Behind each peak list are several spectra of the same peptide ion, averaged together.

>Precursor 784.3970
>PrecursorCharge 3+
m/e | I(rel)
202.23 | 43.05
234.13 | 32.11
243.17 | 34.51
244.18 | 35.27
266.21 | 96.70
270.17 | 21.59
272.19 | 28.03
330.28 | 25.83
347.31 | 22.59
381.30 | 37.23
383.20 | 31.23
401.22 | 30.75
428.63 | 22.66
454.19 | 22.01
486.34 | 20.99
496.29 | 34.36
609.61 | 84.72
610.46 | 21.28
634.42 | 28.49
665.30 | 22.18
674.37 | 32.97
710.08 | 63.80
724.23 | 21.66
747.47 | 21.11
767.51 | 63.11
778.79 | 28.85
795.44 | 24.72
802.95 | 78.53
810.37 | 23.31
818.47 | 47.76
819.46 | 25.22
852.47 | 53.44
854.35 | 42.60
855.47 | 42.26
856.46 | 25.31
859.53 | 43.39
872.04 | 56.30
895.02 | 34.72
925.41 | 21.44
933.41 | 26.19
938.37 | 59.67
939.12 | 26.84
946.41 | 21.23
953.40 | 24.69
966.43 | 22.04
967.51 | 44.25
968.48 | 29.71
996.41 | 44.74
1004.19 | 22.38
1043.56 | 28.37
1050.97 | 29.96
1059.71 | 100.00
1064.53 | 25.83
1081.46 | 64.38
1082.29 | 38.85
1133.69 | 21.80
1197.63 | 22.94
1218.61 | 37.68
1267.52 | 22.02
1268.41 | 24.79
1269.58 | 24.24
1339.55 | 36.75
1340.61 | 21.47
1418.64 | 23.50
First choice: KVL(+6)ESAIAN(deam)AEHNDGADIDDL(+6)K [99%]
Molecular formula: C86[13C]12H159N27O39; Matched intensity: 57%; Backbone bonds with an ion: 17 of 21; From protein: Large ribosomal subunit protein uL22 (rplV, P61175); Protein's organism: Escherichia coli; Order not fixed by the main ion series: K1-L3, A16-D17, L21-K22
Fragment ions:
y(2)	266.21
y(3)	381.30
y(4)	496.29
y(7)	795.44
y(8)	852.47
y(9)	967.51
y(10)	1081.46
y(11)	1218.61
y(12)^2+	674.37
y(13)	1418.64
y(13)^2+	710.08
y(14)^2+	767.51
y(15)^2+	802.95
y(16)^2+	859.53
y(17)^2+	895.02
y(18)^2+	938.37
b(3)	347.31
b(6)	634.42
b(7)	747.47
b(8)	818.47
b(9)	933.41
b(11)	1133.69
b(17)^2+	872.04
b(20)^2+	1043.56
y(10)-NH3	1064.53
y(12)-H2O^2+	665.30
b(3)-NH3	330.28
y(11)^2+ or y(5)	609.61
b(8) iso1	819.46
y(9) iso1	968.48
y(10) iso1	1082.29

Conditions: Material from Escherichia coli was analysed. Frag. method: HCD. MS2 resolution: low (0.5 m/z tolerance).